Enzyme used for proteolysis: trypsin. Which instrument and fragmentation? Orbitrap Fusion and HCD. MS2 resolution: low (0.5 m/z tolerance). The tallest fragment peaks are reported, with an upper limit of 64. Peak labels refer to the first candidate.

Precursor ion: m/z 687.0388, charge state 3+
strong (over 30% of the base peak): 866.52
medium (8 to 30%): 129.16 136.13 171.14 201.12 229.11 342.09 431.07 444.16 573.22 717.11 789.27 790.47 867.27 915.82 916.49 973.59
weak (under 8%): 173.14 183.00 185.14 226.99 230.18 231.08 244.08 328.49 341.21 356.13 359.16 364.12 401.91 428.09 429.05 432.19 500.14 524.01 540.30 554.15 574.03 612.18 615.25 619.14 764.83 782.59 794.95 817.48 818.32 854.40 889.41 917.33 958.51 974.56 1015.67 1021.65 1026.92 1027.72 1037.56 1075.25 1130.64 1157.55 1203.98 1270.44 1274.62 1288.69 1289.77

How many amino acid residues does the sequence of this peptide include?
Peptide length = 18 residues.

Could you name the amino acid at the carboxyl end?
Arginine (R)

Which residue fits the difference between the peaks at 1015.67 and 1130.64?
With a residue mass of 115.03, aspartate (D) matches the gap of 114.97.

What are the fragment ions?
866.52 y15^2; 229.11 b2; 915.82 y16^2; 789.27 y7; 973.59 y17^2; 136.13 imm(Y); 444.16 y4; 573.22 y5; 201.12 a2; 717.11 y12-17^2; 782.59 y13^2; 1015.67 y9; 1157.55 b10; 574.03 y5 iso1; 1130.64 y10; 1270.44 b11

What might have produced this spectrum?
IDVPANRYDLLCIEGLVR, probability 0.99

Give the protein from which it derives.
Phenylalanine--tRNA ligase beta subunit (farsb.S, A0A8J1KRW3), residues 65 to 82; the same sequence is also encoded elsewhere (other genes: 3).

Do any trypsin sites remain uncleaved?
Missed sites: 1, after R7.

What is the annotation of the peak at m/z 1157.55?
That's b10 at m/z 1157.55, in other words the first 10 residues (IDVPANRYDL), charge 1+.

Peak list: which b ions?
b2, b10 and b11.